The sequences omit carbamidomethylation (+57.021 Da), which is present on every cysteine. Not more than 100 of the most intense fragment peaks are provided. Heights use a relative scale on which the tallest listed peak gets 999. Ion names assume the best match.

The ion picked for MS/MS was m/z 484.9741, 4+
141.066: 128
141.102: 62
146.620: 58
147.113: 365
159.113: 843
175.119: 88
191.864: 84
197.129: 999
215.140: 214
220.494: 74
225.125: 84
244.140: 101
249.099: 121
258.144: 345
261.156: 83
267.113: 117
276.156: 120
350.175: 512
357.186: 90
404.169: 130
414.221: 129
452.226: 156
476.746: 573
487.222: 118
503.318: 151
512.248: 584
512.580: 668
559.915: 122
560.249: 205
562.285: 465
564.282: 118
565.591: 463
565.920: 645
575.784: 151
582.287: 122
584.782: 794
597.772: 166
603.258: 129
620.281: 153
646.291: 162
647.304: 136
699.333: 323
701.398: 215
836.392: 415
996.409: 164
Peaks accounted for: y_1 147.113 | y_2 276.156 | y_5 562.285 | y_6 699.333 | y_6^2 350.175 | y_7 836.392 | y_10^2 597.772 | y_13^3 512.248 | y_14^3 565.591 | b_5 646.291 | y_2-H2O 258.144 | b_2-H2O 225.125 | a_2 215.140 | int. CSR 404.169 | y_13^3 13C 512.580 | y_14^3 13C 565.920
Hits:
  ELCSRPPTCHHASQEK (confidence 0.90)
Chemical formula: C78H125N27O27S2
Monoisotopic mass: 1935.8680 Da
Precursor error: -0.3 ppm
Share of listed intensity explained: 47%
Backbone bonds with an ion: 9 of 15
Protein: Nuclear transcription factor, X-box binding-like 1 (Nfxl1, E9Q8I7)
Species: Mus musculus
Measured neutral mass: 1935.867 Da
Residues whose order the peaks leave open: E1-L2, S4-R5, P7-C9, A12-Q14

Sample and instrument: Origin (species): Mus musculus. Lysis in 100 mM sodium carbonate; 20,000 g pellet as membrane fraction solubilised in RIPA; FASP digestion with trypsin/LysC; nano-LC C18 EASY-Spray column on Q Exactive, label-free (LFQ). Sample conditions: strain: RENCA; tumor type: renal cancer; extract: membrane-enriched fraction. The proteins had been digested by trypsin. The instrument was Q Exactive, and the fragmentation method was HCD.